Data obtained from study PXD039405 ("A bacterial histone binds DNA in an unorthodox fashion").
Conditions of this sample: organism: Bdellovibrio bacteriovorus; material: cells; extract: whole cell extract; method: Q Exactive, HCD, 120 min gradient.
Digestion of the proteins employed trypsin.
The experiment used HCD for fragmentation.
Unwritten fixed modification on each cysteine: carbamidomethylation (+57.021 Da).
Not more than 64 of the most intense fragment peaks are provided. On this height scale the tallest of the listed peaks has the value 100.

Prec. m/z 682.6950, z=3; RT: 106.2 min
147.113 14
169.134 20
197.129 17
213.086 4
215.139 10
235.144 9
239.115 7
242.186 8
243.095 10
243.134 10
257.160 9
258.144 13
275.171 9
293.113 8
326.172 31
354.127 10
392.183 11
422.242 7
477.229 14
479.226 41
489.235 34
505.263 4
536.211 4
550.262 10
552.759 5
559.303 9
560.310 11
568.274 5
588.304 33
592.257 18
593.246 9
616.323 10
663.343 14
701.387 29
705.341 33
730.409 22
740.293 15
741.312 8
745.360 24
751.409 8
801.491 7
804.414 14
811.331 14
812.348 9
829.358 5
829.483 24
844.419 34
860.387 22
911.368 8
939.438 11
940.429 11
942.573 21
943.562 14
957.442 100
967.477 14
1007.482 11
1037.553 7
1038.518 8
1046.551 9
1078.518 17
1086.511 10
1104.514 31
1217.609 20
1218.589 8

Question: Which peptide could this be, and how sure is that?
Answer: KIPVEYVLFPDEGHGFAK (0.98)

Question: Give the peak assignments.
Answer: {"y1": 147.113, "int(PV-CO)": 169.134, "int(PV)": 197.129, "int(PD)": 213.086, "b2": 242.186, "b5-H2O^2": 275.171, "int(EY)": 293.113, "int(PVE)": 326.172, "int(VEY)": 392.183, "y4": 422.242, "y9^2": 479.226, "int(PVEY)": 489.235, "int(EYVL)": 505.263, "int(PDEGH)": 536.211, "y10^2": 552.759, "y5": 559.303, "int(PVEYV)": 588.304, "y6": 616.323, "int(PVEYVL)": 701.387, "b6": 730.409, "y7": 745.360, "a7": 801.491, "b14-NH3^2": 804.414, "b7": 829.483, "y8": 860.387, "y9-H2O": 939.438, "y9-NH3": 940.429, "b8": 942.573, "y9": 957.442, "y10-H2O": 1086.511, "y10": 1104.514, "y11": 1217.609}

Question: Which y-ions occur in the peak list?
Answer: y1, y4, y5, y6, y7, y8, y9, y10 and y11.

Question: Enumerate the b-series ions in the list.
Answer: b2, b6, b7 and b8.

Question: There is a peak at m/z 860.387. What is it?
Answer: The peak at m/z 860.387 comes from y8, that is, the last 8 residues (DEGHGFAK), charge 1+.